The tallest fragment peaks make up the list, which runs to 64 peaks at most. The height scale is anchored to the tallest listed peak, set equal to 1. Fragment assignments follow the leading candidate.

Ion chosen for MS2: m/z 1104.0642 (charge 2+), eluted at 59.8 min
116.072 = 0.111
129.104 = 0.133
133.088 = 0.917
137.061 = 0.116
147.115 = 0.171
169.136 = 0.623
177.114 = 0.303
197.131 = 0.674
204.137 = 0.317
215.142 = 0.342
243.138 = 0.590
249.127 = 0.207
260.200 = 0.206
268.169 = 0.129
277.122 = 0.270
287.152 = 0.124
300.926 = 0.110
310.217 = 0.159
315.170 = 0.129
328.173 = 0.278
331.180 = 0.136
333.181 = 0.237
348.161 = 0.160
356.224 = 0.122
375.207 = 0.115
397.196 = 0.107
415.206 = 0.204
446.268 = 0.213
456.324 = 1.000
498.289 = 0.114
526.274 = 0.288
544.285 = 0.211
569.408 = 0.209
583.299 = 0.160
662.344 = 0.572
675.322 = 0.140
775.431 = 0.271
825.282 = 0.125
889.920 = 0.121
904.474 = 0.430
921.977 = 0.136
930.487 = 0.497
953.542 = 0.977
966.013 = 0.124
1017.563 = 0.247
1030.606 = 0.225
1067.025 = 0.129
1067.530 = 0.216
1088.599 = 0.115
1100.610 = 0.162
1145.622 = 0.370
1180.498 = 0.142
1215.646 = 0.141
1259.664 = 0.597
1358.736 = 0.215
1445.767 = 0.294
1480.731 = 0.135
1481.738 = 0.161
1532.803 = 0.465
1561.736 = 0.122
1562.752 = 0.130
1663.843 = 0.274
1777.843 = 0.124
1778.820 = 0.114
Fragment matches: {"129.104": "y1-H2O", "147.115": "y1", "204.137": "y2", "249.127": "a2", "277.122": "b2", "315.170": "y3-H2O", "333.181": "y3", "348.161": "b3", "446.268": "y4", "526.274": "b5-H2O", "544.285": "b5", "921.977": "y18-NH3++", "930.487": "y18++", "966.013": "y19++", "1663.843": "y16"}
Shortlist:
1) EFAPVM[Oxidation]SSVNGAIEIAELEGK	strong
Chemical formula: C96H155N23O34S | Calculated mass: 2206.0828 Da | Precursor error: +14.1 ppm | Intensity explained: 20% | Order taken from the database: E1-F2, P4-V5, M6-E17

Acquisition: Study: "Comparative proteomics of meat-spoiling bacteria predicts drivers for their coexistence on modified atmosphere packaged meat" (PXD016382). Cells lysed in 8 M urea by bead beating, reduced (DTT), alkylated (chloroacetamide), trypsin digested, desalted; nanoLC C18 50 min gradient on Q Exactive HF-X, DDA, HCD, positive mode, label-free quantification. Sample details: material: bacterial cells; medium: meat simulation medium; time: exponential growth phase. The peptides come from proteins digested with trypsin. Tandem mass spectra were obtained on Q Exactive HF-X by means of HCD fragmentation.